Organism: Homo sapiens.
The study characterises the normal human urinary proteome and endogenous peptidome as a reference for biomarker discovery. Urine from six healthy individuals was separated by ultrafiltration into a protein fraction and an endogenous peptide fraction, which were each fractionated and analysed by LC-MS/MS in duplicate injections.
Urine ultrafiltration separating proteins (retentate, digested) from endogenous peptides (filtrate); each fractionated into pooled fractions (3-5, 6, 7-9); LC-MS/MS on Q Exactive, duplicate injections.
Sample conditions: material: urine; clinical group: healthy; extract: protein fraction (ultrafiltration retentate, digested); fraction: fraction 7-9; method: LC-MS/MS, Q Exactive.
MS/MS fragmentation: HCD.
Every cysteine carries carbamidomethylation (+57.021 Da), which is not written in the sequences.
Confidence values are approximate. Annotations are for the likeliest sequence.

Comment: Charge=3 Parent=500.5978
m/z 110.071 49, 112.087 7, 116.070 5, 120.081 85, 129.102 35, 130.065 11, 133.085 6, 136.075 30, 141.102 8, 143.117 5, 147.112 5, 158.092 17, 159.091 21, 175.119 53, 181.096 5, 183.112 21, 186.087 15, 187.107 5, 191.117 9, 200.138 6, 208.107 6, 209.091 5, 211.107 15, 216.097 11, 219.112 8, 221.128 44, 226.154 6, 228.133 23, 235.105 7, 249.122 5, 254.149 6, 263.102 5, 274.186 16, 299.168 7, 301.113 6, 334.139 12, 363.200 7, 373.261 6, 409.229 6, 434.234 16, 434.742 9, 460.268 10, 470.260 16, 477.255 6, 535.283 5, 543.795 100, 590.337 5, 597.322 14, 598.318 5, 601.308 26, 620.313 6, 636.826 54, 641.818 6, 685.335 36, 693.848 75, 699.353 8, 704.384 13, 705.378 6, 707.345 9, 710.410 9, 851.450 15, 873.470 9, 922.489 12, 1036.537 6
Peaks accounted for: 543.795 = y(8)²⁺, 120.081 = imm(F), 693.848 = y(11)²⁺, 636.826 = y(10)²⁺, 175.119 = y(1), 685.335 = y(11)-NH3²⁺, 136.075 = imm(Y), 601.308 = y(9)²⁺, 228.133 = b(2), 158.092 = y(1)-NH3, 470.260 = y(7)²⁺, 186.087 = internal NA, 851.450 = y(6)-NH3, 211.107 = b(2)-NH3, 704.384 = y(5)-NH3, 334.139 = internal ADF, 922.489 = y(7)-NH3, 434.742 = y(6)²⁺, 191.117 = internal FA-CO, 219.112 = internal FA, 235.105 = internal DF-CO, 112.087 = imm(R-NH3), 299.168 = b(3), 200.138 = a(2), 301.113 = internal NAD, 477.255 = y(3)-NH3, 263.102 = internal DF, 590.337 = y(4)-NH3, 535.283 = y(8)-NH3²⁺
Top candidate: INADFAFNLYRR
Confidence in the match: 99%
Other candidates: none in contention
Modifications: none; Chemical formula: C69H102N20O18; Calculated mass: 1498.7681 Da; Cleavages seen: 7 of 11; Order not fixed by the main ion series: F7-R11